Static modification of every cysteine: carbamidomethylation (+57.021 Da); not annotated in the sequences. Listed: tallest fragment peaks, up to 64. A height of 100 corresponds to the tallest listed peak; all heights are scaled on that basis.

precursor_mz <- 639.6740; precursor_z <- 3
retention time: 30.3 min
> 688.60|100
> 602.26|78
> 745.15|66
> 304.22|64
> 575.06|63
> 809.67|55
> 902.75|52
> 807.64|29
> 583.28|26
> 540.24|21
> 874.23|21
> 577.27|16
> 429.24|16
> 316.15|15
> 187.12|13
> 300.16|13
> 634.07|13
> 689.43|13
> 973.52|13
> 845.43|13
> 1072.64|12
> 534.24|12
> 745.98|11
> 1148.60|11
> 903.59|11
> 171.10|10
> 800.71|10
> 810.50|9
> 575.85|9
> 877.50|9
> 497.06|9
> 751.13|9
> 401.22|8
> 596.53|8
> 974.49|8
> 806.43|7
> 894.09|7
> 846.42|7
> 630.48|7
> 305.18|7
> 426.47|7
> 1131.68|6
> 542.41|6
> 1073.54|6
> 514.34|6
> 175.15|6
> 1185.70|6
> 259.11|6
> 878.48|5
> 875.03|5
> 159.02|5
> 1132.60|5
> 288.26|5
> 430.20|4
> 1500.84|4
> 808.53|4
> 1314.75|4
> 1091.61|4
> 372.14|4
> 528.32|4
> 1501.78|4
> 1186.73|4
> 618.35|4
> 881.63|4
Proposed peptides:
#1 LGEELVKPIYAERDER [99%]
Mods: none
Calculated monoisotopic mass: 1916.0003 Da
Bond coverage: 10 of 15
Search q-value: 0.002
Order not shown by the fragments: P8-E12, R13-D14
Peak identities: [(175.15, "y1"), (304.22, "y2"), (288.26, "y4²⁺"), (1148.60, "y9"), (575.06, "y9²⁺"), (426.47, "y10³⁺"), (688.60, "y11²⁺"), (745.15, "y12²⁺"), (497.06, "y12³⁺"), (809.67, "y13²⁺"), (540.24, "y13³⁺"), (874.23, "y14²⁺"), (583.28, "y14³⁺"), (902.75, "y15²⁺"), (602.26, "y15³⁺"), (171.10, "b2"), (300.16, "b3"), (429.24, "b4"), (542.41, "b5"), (807.64, "b14²⁺"), (514.34, "a5"), (401.22, "y3-H2O or a4"), (634.07, "precursor-H2O³⁺"), (430.20, "b4 13C")]

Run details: Sample details: organism: enrichment culture (Acetobacterium wieringae and Comamonas sp.); material: cells; medium: H2/bicarbonate minimal medium; treatment: isoprene; time: 10 days. Proteins were subjected to digestion with trypsin. These are HCD spectra acquired on Orbitrap Fusion Lumos. Expect fragment mass errors of up to 0.5 m/z.